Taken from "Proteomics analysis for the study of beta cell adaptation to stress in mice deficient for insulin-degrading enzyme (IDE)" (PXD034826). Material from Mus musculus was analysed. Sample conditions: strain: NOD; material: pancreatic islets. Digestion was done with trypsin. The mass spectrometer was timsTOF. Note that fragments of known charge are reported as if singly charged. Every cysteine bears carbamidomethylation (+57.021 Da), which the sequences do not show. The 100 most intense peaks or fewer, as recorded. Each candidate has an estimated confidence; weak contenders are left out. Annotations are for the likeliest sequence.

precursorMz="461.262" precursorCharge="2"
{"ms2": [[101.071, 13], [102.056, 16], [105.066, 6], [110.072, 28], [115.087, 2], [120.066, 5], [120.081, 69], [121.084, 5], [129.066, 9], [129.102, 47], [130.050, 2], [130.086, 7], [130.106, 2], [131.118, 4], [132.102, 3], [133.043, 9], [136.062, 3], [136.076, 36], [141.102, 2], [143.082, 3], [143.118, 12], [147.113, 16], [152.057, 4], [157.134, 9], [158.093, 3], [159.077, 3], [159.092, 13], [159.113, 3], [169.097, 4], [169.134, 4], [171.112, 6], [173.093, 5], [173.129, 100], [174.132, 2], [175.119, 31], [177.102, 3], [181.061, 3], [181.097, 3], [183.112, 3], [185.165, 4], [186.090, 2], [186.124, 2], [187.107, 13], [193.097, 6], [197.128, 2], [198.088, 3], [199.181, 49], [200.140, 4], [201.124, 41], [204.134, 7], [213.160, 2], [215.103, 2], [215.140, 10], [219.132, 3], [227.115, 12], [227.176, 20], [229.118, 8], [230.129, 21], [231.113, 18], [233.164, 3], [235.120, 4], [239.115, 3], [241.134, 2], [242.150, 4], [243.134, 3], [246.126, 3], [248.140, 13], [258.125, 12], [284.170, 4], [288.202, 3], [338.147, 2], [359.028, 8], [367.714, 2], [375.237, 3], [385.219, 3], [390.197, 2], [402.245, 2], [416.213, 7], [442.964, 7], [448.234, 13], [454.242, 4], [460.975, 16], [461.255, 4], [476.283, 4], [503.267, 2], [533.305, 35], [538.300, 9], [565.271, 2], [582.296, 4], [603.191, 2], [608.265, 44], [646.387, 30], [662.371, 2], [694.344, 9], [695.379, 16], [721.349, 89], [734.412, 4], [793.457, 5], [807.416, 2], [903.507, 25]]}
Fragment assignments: 175.12 is y1 | 288.20 is y2 | 375.24 is y3 | 476.28 is y4 | 533.31 is y5 | 646.39 is y6 | 793.46 is y7 | 158.09 is y1-NH3 | 230.13 is y4-NH3++ | 258.13 is b2-H2O | 101.07 is a1 | 248.14 is a2 | 120.08 is Imm-F | 121.08 is Imm-F isotope
Top candidate: QFLGTSLR, probability 99%
Modified residues: none | Molecular formula: C41H68N12O12 | Calculated monoisotopic mass: 920.5080 Da | Intensity explained: 21% | Bonds covered: 7 of 7 | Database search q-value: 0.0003 | Species: Mus musculus